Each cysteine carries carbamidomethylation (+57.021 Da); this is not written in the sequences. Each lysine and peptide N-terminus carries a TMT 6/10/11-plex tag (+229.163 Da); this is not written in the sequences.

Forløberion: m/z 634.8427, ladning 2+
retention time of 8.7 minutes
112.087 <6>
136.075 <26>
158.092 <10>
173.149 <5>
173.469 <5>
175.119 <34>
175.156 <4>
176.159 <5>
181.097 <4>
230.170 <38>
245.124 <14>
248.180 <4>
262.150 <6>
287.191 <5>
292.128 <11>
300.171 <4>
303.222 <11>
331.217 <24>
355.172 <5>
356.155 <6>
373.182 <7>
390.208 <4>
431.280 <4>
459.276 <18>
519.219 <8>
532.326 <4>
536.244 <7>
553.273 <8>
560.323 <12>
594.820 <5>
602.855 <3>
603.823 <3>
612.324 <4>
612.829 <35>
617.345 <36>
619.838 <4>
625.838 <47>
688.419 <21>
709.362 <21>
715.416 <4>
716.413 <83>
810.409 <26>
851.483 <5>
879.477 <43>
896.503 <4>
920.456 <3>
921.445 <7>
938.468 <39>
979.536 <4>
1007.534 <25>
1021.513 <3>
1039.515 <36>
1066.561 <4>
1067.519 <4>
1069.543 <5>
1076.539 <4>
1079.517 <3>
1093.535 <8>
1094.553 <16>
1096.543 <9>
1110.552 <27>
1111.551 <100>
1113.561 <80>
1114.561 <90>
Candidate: TQTGVYQSR, 99%
Mods: only the fixed ones | Formula: C51[13C]4H90N15[15N]O18 | Bonds covered: 8 of 8 | Neutral mass: 1267.671 Da | Stretches of unproven order: none
What each peak is: b5 716.41, parent-H2O^2+ 625.84, b6 879.48, y8 938.47, tag ion 230.17, b4 617.35, y1 175.12, y7 810.41, imm Y 136.08, b7 1007.53, b1 331.22, y6 709.36, a5 688.42, b2 459.28, y2-NH3 245.12, b3 560.32, internal YQ 292.13, a1 303.22, y1-NH3 158.09, y4 553.27, y4-NH3 536.24, y3-NH3 373.18, y8-NH3 921.45, y2 262.15, imm R-NH3 112.09, a6 851.48, a2 431.28, a7 979.54, y3 390.21, a3 532.33, y8-H2O 920.46

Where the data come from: This sample is of Thermochaetoides thermophila origin. Sample details: strain: CGMCC 3.17990; material: mycelium; medium: CCM medium; time: 3 days growth; temperature: 30, 50 and 55 °C mixed in one TMT set; fraction: 9. Cleaved with trypsin. Acquisition: HCD on Q Exactive Plus.